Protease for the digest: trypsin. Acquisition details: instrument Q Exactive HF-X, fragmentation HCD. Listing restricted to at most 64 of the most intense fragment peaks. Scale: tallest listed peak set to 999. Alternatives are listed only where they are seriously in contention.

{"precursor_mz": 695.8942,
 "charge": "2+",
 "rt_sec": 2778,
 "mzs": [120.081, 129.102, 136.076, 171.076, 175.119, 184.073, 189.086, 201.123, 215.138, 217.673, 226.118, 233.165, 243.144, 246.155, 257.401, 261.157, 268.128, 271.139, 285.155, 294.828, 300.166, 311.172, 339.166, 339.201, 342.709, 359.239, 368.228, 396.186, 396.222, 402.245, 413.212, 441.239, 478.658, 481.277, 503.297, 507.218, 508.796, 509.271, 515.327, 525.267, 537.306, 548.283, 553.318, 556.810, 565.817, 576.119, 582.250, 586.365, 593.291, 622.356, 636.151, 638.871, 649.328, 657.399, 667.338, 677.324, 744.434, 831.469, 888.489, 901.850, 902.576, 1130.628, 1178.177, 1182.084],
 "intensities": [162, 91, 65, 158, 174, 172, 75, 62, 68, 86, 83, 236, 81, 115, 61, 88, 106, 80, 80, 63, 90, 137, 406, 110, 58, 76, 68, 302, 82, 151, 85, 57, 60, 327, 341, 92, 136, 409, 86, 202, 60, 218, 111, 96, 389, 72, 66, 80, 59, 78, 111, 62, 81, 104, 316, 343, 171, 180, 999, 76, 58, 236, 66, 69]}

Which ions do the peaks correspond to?
175.119 = y1 +R, 246.155 = y2 +A, 402.245 = y4 +GV, 515.327 = y5 +L, 586.365 = y6 +A, 657.399 = y7 +A, 744.434 = y8 +S, 831.469 = y9 +S, 888.489 = y10 +G, 1130.628 = y11 +K[GG], 565.817 = y11²⁺, 622.356 = y12²⁺ +L, 261.157 = b2 +FL, 503.297 = b3 +K[GG], 556.810 = y11-H2O²⁺, 243.144 = b2-H2O, 233.165 = a2, 120.081 = immonium F

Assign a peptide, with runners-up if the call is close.
FLK[GG]GSSAALGVAR (very strong, 99%)

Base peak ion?
The annotation at m/z 888.489 is y10, which stands for the last 10 residues (GSSAALGVAR), charge 1+.

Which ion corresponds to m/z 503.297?
Identity of m/z 503.297: b3 - the first 3 residues (FLK), charge 1+.

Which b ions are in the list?
b2 and b3.

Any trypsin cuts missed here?
It has none.